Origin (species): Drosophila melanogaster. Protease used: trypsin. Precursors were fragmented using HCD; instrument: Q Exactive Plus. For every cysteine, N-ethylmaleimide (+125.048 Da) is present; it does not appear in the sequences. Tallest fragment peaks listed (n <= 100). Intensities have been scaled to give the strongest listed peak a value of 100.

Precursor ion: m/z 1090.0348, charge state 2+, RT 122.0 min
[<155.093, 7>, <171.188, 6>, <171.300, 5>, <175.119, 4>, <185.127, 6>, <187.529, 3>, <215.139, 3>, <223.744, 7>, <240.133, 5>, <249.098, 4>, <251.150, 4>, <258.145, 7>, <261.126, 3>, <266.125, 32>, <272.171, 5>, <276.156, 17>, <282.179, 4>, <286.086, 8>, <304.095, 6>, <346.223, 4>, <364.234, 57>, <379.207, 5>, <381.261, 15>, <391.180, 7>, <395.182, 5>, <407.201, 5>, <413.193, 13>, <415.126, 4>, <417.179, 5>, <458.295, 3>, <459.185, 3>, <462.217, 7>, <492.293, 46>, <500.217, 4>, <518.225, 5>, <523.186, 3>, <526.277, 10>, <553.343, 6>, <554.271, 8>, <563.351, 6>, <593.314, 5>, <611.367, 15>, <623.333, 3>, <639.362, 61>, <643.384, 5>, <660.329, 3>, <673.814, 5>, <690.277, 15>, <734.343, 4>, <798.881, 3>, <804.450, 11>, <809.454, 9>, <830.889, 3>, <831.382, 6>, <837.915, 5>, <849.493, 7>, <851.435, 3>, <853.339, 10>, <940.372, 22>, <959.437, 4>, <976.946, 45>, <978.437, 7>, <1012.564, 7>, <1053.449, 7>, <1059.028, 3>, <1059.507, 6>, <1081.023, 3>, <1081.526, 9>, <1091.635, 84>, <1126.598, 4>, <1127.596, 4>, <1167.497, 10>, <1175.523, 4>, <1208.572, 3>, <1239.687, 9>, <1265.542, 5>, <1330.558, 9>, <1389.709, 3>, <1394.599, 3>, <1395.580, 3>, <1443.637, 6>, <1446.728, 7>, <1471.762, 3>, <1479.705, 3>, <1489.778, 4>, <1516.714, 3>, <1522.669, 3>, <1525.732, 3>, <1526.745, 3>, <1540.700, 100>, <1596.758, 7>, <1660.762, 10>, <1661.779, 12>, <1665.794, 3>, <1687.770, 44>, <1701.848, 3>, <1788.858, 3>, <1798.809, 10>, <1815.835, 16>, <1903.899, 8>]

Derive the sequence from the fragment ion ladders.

Neutral mass 2178.055 Da (precursor m/z 1090.0348, 2+).

y ladder, read from the C-terminal end, beginning with water plus a proton (19.018):
y2 276.156: +257.138 = a gap, perhaps E + K, or R + T
y3 391.180: +115.024 = D
y4 462.217: +71.037 = A
y5 690.277: +228.060 = C(+125.05)
y6 853.339: +163.062 = Y
y7 940.372: +87.033 = S
y8 1053.449: +113.077 = L/I
y9 1167.497: +114.048 = N
y10 1330.558: +163.061 = Y
y11 1443.637: +113.079 = L/I
y12 1540.700: +97.063 = P
y13 1687.770: +147.070 = F
y14 1815.835: +128.065 = Q
Last y ion to MH+: 363.23 = an unread stretch

With a proton (1.007) as the starting point, the b ladder from the N-terminus reads:
b? 364.234: +363.227 = an unread stretch
b? 492.293: +128.059 = Q
b? 639.362: +147.069 = F
b? 849.493: +210.131 = a gap, perhaps L/I + P
b? 1012.564: +163.071 = Y
b? 1126.598: +114.034 = N
b? 1239.687: +113.089 = L/I
b? 1489.778: +250.091 = a gap, perhaps S + Y
b? 1788.858: +299.080 = a gap, perhaps A + C(+125.05)
b? 1903.899: +115.041 = D
From the last b ion to the whole peptide (MH+ - H2O): 257.15 = a gap, perhaps E + K, or R + T

Result: <gap 363.227>QFPLYNLSYCAD<gap 257.138>, incomplete where a mass is shown. Any L could be I.

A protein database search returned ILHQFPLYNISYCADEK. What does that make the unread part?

ILH weighs 363.227, for the gap of 363.227.
EK weighs 257.138, for the gap of 257.138.
Calculated mass 2178.046 Da; observed 2178.055 Da.

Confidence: near certain
Fragment assignments: 276.156 [y2], 391.180 [y3], 462.217 [y4], 690.277 [y5], 853.339 [y6], 940.372 [y7], 1053.449 [y8], 1167.497 [y9], 1330.558 [y10], 1443.637 [y11], 1540.700 [y12], 1687.770 [y13], 1815.835 [y14], 976.946 [y15 2+], 364.234 [b3], 492.293 [b4], 639.362 [b5], 849.493 [b7], 1012.564 [b8], 1126.598 [b9], 1239.687 [b10], 1489.778 [b12], 1788.858 [b14], 1903.899 [b15], 258.145 [y2-H2O], 518.225 [y8-H2O 2+], 1522.669 [y12-H2O], 1798.809 [y14-NH3], 346.223 [b3-H2O], 1471.762 [b12-H2O], 611.367 [a5], 1081.023 [prec-H2O 2+], 1081.526 [prec-NH3 2+], 251.150 [internal-LH], 266.125 [internal-HQ], 379.207 [internal-LHQ], 413.193 [internal-HQF], 415.126 [internal-CAD], 526.277 [internal-LHQF], 1127.596 [b9 M+1]